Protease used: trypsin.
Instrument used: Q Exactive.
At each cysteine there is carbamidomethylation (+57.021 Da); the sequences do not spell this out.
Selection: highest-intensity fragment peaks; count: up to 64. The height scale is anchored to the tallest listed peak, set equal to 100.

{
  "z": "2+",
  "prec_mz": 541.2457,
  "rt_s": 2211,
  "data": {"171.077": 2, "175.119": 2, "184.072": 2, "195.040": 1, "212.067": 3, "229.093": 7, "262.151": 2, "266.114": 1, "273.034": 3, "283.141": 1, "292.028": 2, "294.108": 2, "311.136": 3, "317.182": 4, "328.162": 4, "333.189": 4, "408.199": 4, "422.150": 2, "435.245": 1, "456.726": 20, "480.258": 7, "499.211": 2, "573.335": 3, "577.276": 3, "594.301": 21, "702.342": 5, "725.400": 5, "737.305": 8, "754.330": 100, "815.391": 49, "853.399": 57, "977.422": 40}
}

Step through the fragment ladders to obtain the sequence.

In neutral form, the 2+ precursor at m/z 541.2457 has a mass of 1080.477 Da.

The y-ion series, read from the C-terminus, with a start of 19.018 (water plus a proton):
y1 175.119: +156.101 = R
y2 262.151: +87.032 = S
y3 333.189: +71.038 = A
y4 480.258: +147.069 = F
y5 594.301: +114.043 = N
y6 754.330: +160.029 = C(+57.02)
y7 853.399: +99.069 = V
Gap between the last y ion and the whole peptide (MH+): 228.09 = possibly M + P, or N + N (order not shown)

b series read N-terminus first; origin at a proton (1.007):
b2 229.093: +228.086 = possibly M + P, or N + N (order not shown)
b3 328.162: +99.069 = V

Together the steps give {228.086}VCNFASR, with each open stretch written as its mass.

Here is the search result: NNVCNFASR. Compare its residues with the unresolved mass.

228.086 Da is NN, whose residues add up to 228.086.
Whole peptide: calculated 1080.477 Da, measured 1080.477.

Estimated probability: 0.99
Fragment assignments:
y1	175.12
b2-17	212.07
b2	229.09
y2	262.15
b3-17	311.14
b3	328.16
y3	333.19
internal-CNF	422.15
y4	480.26
y5-17	577.28
y5	594.30
y6-17	737.31
y6	754.33
y7	853.40